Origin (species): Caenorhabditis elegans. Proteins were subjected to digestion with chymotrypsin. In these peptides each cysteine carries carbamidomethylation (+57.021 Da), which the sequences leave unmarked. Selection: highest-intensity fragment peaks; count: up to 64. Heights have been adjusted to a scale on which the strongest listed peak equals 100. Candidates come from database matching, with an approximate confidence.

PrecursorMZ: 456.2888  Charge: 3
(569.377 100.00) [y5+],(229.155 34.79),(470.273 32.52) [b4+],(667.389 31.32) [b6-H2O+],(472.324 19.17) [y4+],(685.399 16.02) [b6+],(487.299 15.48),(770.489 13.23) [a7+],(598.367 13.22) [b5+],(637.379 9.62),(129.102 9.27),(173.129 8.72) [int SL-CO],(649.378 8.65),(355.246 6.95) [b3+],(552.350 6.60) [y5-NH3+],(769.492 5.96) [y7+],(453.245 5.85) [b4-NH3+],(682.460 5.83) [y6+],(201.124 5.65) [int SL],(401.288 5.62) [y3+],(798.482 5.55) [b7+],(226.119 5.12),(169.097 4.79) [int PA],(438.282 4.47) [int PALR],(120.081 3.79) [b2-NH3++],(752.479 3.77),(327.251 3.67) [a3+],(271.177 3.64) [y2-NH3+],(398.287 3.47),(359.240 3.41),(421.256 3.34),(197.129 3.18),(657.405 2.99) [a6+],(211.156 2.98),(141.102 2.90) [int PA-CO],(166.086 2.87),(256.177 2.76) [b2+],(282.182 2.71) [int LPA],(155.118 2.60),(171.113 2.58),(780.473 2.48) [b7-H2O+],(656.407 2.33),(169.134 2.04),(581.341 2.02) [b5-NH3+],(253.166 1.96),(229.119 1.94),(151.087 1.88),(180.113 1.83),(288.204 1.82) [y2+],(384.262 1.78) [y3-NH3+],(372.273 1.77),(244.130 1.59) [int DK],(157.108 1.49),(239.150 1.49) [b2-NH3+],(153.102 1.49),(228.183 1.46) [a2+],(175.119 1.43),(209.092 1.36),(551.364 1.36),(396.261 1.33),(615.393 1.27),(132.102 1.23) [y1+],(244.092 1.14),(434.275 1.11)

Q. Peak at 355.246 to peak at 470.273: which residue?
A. The gap comes to 115.027. The residue that fits is aspartate (D), residue mass 115.027.

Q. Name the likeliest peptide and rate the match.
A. {"RVVDKSLPALRL": "confident"}